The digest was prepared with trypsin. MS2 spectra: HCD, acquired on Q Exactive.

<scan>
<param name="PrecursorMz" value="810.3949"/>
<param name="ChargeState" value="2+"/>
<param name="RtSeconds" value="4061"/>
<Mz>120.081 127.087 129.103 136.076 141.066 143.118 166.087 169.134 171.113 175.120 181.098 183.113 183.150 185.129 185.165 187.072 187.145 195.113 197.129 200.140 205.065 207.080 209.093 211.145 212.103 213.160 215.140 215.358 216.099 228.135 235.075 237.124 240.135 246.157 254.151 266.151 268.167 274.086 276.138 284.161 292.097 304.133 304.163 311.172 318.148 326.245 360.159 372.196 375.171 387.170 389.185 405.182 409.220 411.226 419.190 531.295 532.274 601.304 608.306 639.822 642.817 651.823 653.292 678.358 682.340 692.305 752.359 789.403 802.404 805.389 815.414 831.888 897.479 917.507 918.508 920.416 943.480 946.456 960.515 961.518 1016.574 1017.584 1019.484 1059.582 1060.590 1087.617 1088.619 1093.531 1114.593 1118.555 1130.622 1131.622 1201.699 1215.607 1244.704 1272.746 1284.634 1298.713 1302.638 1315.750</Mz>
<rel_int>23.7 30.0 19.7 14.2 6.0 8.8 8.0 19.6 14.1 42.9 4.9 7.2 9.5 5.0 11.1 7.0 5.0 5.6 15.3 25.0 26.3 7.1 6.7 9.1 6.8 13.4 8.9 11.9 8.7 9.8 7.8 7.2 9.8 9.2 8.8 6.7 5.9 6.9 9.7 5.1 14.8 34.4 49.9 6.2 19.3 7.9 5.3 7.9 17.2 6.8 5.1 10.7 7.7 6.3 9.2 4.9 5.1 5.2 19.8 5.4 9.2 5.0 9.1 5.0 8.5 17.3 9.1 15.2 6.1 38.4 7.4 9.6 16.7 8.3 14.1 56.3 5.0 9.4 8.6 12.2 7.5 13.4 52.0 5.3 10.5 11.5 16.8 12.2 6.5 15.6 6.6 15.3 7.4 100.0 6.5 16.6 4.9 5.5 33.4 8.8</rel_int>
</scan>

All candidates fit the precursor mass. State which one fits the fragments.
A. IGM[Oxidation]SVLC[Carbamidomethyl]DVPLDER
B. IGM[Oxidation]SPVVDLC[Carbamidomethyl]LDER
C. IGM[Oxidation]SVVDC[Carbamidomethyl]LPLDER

B, namely IGM[Oxidation]SPVVDLC[Carbamidomethyl]LDER.

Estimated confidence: 99%
Ions assigned:
y(10) 1215.607
y(7) 920.416
y(8) 1019.484
y(2) 304.163
y(1) 175.120
y(6) 805.389
y(11) 1302.638
y(10)++ 608.306
b(3) 318.148
y(5) 692.305
y(9) 1118.555
GM[Oxidation]S internal 292.097
b(2) 171.113
b(4) 405.182
y(11)-H2O++ 642.817
y(3) 419.190
b(3)-CH4SO 254.151
a(2) 143.118
GM[Oxidation]S-H2O internal 274.086
b(4)-H2O 387.170
SPV-H2O internal 266.151
PVVD internal 411.226
b(6) 601.304
SPV internal 284.161
y(4) 532.274
y(11)++ 651.823
y(11)-H2O 1284.634